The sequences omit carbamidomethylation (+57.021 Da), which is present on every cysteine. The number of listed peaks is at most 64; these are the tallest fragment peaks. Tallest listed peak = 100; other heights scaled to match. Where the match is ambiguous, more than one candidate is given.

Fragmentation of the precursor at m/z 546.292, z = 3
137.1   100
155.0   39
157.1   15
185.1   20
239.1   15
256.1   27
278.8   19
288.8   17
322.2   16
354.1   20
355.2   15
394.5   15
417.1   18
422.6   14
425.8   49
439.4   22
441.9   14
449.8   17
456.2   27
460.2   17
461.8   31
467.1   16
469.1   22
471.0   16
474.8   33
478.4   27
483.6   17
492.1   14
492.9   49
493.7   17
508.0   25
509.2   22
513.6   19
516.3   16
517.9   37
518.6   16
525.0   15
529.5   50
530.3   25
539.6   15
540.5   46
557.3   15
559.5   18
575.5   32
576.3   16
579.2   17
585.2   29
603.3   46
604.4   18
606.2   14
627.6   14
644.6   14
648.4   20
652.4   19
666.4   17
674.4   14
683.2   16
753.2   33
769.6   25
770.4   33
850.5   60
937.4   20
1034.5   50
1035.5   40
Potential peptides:
1. K[+8.0142]IDTHPSPSHSSTVK[+8.0142] (very high, 99%)
Explained intensity: 40%; Cleavages seen: 7 of 14; Protein: THO complex subunit 2 (THOC2, Q8NI27); Order not fixed by the main ion series: K1-H5, P8-S9, T13-V14
Fragment annotation: y1 = 155.0; y3 = 355.2; y5 = 529.5; y6 = 666.4; y8 = 850.5; y8^2+ = 425.8; y9 = 937.4; y9^2+ = 469.1; y10 = 1034.5; y10^2+ = 517.9; b5 = 603.3; b7^2+ = 394.5; y1-H2O = 137.1; y6-H2O = 648.4; precursor-H2O^3+ = 540.5; b5 isotope = 604.4; y10 isotope = 1035.5

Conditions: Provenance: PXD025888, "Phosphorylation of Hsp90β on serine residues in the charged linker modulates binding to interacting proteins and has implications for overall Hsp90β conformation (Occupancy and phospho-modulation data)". The sample originates from Homo sapiens. Tandem mass spectra were obtained on Orbitrap Fusion. Low-resolution MS/MS; allow 0.5 m/z on fragment masses.